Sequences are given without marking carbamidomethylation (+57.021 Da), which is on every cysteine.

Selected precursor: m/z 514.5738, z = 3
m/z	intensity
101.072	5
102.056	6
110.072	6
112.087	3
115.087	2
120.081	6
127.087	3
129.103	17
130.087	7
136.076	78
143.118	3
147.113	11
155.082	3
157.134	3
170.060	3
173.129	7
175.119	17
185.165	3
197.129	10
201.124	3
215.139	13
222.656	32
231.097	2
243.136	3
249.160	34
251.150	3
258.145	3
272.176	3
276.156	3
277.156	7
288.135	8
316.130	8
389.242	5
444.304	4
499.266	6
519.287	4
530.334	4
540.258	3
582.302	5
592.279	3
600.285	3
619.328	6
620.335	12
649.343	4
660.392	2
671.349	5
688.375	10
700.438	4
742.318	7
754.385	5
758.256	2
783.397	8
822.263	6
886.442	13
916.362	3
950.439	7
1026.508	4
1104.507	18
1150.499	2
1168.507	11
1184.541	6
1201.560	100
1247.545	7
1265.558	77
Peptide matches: {"YLPW(+31.99)M(+15.99)DEDIRR": 0.90}
Calculated mass: 1540.6980 Da; Error: +1.0 ppm; Intensity explained: 68%; Cleavages seen: 6 of 10; From protein: Sodium stibogluconate resistance protein (Tb07.27E10.660, Q57ZF5); Protein's organism: Trypanosoma brucei; Neutral mass: 1540.700 Da
Explained peaks:
175.119 y1
444.304 y3
222.656 y3²⁺
688.375 y5
950.439 y7
1168.507 y8
1265.558 y9
277.156 b2
592.279 b4
671.349 y5-NH3
886.442 y7-CH4SO
1104.507 y8-CH4SO
1150.499 y8-H2O
1201.560 y9-CH4SO
1247.545 y9-H2O
249.160 a2
288.135 internal PW(+31.99)-CO
316.130 internal PW(+31.99)
822.263 internal PW(+31.99)M(+15.99)DED
102.056 E immonium
112.087 R-NH3 immonium
136.076 Y immonium

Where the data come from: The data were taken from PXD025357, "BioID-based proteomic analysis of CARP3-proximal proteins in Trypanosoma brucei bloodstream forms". The sample was prepared from Trypanosoma brucei. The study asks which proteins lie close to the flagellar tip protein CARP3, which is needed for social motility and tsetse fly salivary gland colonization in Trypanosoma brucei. Experimental condition: material: cells; time: bloodstream form. The peptides come from proteins digested with trypsin. Mass spectrometer used: Q Exactive. Note that fragments of known charge are reported as if singly charged.